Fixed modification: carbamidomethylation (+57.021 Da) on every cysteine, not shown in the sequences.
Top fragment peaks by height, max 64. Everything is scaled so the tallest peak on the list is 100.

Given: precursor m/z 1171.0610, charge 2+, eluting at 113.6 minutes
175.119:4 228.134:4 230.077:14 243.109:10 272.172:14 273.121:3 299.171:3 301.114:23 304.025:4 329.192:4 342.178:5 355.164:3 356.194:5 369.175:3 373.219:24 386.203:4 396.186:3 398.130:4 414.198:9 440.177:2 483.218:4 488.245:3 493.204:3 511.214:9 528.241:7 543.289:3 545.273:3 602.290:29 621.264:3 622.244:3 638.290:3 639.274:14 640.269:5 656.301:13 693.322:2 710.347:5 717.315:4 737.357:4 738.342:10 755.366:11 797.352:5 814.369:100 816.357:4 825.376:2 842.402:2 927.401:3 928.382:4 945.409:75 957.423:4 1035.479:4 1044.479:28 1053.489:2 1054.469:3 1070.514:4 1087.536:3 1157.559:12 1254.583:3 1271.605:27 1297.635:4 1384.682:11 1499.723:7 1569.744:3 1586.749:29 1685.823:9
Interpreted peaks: 175.12 y1 +R | 272.17 y2 +P | 373.22 y3 +T | 488.25 y4 +D | 602.29 y5 +N | 717.32 y6 +D | 814.37 y7 +P | 945.41 y8 +M | 1044.48 y9 +V | 1157.56 y10 +L | 1271.61 y11 +N | 1384.68 y12 +I | 1499.72 y13 +D | 1586.75 y14 +S | 1685.82 y15 +V | 230.08 b3 +DGG | 301.11 b4 +A | 414.20 b5 +L | 528.24 b6 +N | 656.30 b7 +Q | 755.37 b8 +V | 842.40 b9 +S | 957.42 b10 +D | 1070.51 b11 +I | 1297.64 b13 +NL | 356.19 y3-17 | 927.40 y8-18 | 928.38 y8-17 | 1254.58 y11-17 | 396.19 b5-18 | 511.21 b6-17 | 638.29 b7-18 | 639.27 b7-17 | 737.36 b8-18 | 738.34 b8-17 | 825.38 b9-17 | 1053.49 b11-17 | 273.12 a4 | 386.20 a5 | 228.13 internal-LN | 243.11 internal-NQ | 299.17 internal-ALN | 342.18 internal-NQV
Match: DGGALNQVSDINLVMPDNDTPR
Certainty: very high, 99%
Modified residues: none | Molecular formula: C96H157N29O37S | Theoretical neutral mass: 2340.1016 Da | Mass error: +2.5 ppm | Share of listed intensity explained: 89% | Bond coverage: 19 of 21 | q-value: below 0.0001 | Species: Helicobacter cinaedi | Neutral mass: 2340.107 Da | Residues whose order the peaks leave open: D1-G3

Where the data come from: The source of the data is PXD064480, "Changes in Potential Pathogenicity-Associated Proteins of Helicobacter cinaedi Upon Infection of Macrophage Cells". Biological source: Helicobacter cinaedi CCUG 18818 = ATCC BAA-847. Sample details: strain: ATCC BAA-847. Protease for the digest: trypsin. Recorded on Q Exactive HF.